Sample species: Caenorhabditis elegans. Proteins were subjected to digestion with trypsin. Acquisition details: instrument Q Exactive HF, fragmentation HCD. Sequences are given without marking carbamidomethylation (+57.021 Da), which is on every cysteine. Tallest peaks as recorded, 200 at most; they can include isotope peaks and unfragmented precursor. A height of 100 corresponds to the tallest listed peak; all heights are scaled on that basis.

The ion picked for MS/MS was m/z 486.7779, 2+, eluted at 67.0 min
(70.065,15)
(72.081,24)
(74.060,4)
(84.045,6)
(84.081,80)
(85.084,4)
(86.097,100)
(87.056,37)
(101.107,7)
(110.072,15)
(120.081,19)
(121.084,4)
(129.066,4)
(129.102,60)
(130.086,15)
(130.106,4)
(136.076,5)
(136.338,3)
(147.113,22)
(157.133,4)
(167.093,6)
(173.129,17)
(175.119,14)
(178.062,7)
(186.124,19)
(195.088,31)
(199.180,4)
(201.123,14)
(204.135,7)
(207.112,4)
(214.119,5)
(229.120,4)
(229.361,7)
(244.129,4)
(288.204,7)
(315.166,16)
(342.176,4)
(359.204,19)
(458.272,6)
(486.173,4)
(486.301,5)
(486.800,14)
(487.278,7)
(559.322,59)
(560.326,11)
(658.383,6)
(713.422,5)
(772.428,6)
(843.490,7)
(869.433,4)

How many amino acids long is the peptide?
It has 9 residues.

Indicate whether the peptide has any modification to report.
None.

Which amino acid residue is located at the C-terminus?
R (arginine).

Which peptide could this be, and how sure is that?
LSNVTVPSR, probability 99%

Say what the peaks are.
86.097 imm L/I, 559.322 y5, 87.056 imm N, 72.081 imm V, 359.204 y3, 186.124 internal NV-CO, 173.129 a2, 315.166 b3, 70.065 imm P, 175.119 y1, 201.123 b2, 560.326 y5 iso1, 458.272 y4, 658.383 y6, 772.428 y7, 214.119 internal NV, 74.060 imm T, 342.176 y3-NH3